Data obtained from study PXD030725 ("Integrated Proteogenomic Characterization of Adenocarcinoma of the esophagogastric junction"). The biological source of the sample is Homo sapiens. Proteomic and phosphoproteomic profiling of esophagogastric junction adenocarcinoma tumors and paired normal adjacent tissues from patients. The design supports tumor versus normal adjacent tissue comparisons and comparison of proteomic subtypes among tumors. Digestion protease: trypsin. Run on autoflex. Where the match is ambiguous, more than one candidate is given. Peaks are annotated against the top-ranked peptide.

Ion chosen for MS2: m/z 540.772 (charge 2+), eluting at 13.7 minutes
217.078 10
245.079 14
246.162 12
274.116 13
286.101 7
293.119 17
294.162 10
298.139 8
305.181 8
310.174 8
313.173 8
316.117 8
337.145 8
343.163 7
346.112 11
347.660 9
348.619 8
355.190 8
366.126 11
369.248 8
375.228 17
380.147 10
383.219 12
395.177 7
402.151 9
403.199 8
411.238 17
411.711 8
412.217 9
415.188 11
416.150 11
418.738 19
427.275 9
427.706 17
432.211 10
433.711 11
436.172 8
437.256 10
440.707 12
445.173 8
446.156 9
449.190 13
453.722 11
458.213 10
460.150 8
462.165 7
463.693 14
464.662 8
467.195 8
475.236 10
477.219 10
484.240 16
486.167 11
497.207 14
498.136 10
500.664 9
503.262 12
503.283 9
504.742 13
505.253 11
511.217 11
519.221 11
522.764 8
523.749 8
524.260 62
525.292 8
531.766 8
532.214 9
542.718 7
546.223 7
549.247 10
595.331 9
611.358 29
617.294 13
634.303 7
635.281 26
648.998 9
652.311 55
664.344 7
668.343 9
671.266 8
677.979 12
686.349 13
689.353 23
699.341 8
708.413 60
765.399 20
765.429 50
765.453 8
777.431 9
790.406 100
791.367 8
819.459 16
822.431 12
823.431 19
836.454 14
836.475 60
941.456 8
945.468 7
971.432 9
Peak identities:
411.238  y3+ +VHR
611.358  y5+ +SI
708.413  y6+ +P
765.429  y7+ +G
383.219  y7++
836.475  y8+ +A
418.738  y8++
245.079  b2+ +DE
316.117  b3+ +A
453.722  b9++
819.459  y8-NH3+
217.078  a2+
531.766  precursor-H2O++
Putative peptide: DEAGPSIVHR
Posterior probability: 99%
Mods: none; Calculated monoisotopic mass: 1079.5360 Da; Bond coverage: 6 of 9; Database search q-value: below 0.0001; Specificity: one end was not made by the enzyme